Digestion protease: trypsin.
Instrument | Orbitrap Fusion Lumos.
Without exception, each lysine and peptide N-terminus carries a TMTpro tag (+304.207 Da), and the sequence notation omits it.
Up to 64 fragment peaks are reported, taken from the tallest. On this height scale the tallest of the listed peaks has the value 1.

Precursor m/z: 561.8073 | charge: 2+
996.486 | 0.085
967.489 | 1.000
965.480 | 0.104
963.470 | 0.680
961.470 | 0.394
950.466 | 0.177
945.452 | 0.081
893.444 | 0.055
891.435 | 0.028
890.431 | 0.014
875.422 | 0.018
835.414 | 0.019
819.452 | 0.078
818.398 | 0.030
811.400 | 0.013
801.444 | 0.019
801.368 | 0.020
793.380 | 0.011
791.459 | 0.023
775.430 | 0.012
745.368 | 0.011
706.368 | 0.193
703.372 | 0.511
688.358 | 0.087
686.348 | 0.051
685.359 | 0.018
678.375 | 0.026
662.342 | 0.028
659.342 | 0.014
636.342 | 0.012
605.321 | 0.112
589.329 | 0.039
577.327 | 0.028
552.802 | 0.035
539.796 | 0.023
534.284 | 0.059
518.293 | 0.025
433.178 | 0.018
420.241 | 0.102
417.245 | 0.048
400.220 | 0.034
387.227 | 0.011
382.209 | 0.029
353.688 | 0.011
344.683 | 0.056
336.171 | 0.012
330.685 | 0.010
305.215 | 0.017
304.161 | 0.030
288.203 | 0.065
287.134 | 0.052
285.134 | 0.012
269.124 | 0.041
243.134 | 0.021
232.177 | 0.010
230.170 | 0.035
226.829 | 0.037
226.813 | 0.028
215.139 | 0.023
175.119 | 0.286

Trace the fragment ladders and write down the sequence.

A neutral mass of 1121.600 Da follows from the precursor at m/z 561.8073 with charge 2+.

Reading from the C-terminal end, the y series starts at water plus a proton (19.018):
y1 175.119: +156.101 = R
y2 304.161: +129.042 = E
y3 417.245: +113.084 = L/I
y4 518.293: +101.048 = T
y5 589.329: +71.036 = A
y6 703.372: +114.043 = N
What remains between the final y ion and the whole peptide (MH+)? 419.24 = D with the terminal +304.21

b series read N-terminus first; origin at a proton (1.007):
b1 420.241: +419.234 = D with the terminal +304.21
b2 534.284: +114.043 = N
b3 605.321: +71.037 = A
b4 706.368: +101.047 = T
b5 819.452: +113.084 = L/I
Remainder from the last b ion to MH+ minus water: 285.14 = a gap, perhaps E + R, or V + W

With a calculated mass of 1121.600 Da, DNATLER is the matched peptide. The steps do not tell L from I, so the letters chosen there are not shown by the ladders.

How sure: very high
Explained peaks: 175.119 y1, 304.161 y2, 417.245 y3, 518.293 y4, 589.329 y5, 703.372 y6, 420.241 b1, 534.284 b2, 605.321 b3, 706.368 b4, 819.452 b5, 287.134 y2-NH3, 400.220 y3-NH3, 685.359 y6-H2O, 686.348 y6-NH3, 688.358 b4-H2O, 801.444 b5-H2O, 577.327 a3, 678.375 a4, 791.459 a5, 552.802 parent-H2O²⁺, 305.215 whole tag